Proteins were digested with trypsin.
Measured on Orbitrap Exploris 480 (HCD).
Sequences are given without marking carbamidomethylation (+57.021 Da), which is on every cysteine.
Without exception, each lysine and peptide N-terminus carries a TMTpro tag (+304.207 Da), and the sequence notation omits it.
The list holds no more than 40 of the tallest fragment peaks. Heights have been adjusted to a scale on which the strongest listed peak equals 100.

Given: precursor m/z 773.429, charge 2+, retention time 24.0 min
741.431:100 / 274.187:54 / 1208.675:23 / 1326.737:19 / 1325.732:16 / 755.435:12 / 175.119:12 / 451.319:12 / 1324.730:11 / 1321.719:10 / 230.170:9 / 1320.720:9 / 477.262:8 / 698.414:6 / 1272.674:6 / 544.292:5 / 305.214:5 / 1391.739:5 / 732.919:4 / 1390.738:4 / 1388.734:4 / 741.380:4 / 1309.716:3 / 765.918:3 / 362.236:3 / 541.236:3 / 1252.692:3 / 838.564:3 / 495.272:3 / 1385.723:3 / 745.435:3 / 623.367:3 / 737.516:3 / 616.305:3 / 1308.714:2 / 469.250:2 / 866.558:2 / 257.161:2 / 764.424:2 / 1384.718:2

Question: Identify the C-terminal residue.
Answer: R = arginine.

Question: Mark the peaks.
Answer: 175.119 -> y1 +R | 274.187 -> y2 +V | 737.516 -> b1 +K | 866.558 -> b2 +E | 1272.674 -> b6 | 257.161 -> y2-NH3 | 616.305 -> y6-CH4SO | 1208.675 -> b6-CH4SO | 838.564 -> a2 | 741.431 -> parent-CH4SO^2 | 764.424 -> parent-H2O^2 | 305.214 -> whole tag

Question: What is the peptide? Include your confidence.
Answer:
1. KEM[Oxidation]SGDVR, confident, 98%

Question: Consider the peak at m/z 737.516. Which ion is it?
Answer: Peak m/z 737.516 -> b1: the first residue (K), charge 1+.

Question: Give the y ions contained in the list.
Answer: y1 and y2.